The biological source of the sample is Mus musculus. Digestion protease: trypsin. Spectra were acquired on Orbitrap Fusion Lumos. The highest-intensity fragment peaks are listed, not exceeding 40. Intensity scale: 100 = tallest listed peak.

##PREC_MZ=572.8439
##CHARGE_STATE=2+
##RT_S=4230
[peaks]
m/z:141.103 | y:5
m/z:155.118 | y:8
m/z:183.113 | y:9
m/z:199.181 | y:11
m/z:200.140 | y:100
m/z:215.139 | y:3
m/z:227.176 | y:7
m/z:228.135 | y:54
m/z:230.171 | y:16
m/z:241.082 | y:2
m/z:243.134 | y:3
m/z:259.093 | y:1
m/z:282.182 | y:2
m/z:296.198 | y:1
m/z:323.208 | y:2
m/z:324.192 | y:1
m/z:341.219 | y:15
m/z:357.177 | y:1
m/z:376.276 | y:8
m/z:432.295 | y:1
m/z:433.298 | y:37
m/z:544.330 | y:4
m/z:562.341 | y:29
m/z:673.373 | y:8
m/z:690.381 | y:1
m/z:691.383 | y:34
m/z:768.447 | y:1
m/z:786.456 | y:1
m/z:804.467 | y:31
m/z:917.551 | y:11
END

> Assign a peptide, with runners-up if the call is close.
NIILEEGK[TMT6plex]
Match confidence: secure

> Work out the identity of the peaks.
199.181 internal II-CO; 200.140 a2; 215.139 internal LE-CO; 227.176 internal II; 228.135 b2; 230.171 intact tag; 241.082 internal EE-H2O; 243.134 internal LE; 259.093 internal EE; 323.208 b3-H2O; 324.192 b3-NH3; 341.219 b3; 376.276 y1; 433.298 y2; 544.330 y3-H2O; 562.341 y3; 673.373 y4-H2O; 691.383 y4; 786.456 y5-H2O; 804.467 y5; 917.551 y6

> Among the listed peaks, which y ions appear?
y1, y2, y3, y4, y5 and y6.

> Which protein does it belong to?
Cofilin-1 (Cfl1, P18760), residues 46 to 53.

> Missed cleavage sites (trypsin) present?
Missed sites: 0.

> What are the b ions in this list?
b2 and b3.